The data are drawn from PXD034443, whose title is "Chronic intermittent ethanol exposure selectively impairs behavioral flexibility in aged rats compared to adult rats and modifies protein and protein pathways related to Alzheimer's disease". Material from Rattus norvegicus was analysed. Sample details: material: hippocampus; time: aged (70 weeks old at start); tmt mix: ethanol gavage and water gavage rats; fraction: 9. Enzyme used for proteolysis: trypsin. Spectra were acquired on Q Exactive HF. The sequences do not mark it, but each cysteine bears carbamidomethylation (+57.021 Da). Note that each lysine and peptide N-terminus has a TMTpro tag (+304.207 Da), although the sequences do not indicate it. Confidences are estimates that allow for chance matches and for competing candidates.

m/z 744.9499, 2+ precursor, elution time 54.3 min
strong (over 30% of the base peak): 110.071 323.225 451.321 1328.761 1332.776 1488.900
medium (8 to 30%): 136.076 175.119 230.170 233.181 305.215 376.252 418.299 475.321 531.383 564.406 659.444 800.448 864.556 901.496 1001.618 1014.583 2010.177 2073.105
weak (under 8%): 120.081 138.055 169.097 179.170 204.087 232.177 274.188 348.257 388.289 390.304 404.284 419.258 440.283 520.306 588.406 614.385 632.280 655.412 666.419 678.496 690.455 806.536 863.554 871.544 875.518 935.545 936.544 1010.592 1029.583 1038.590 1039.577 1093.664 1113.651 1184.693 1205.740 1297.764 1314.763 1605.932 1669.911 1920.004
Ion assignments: y1+ +K = 451.321, y2+ +Y = 614.385, y4+ +GE = 800.448, y5+ +T = 901.496, y6+ +L = 1014.583, y7+ +V = 1113.651, b1+ +A = 376.252, b2+ +V = 475.321, b3+ +L = 588.406, b6+ +TGE = 875.518, b7+ +Y = 1038.590, a1+ = 348.257, a7+ = 1010.592, prec+ = 1488.900, imm Y = 136.076, tag ion = 305.215
Interpretation: AVLTGEYK (prob. 99%)
Modifications: only the fixed ones
Explained intensity: 38%
Cleavages seen: 6 of 7
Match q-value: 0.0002
Precursor neutral mass: 1487.885 Da
Order taken from the database: G5-E6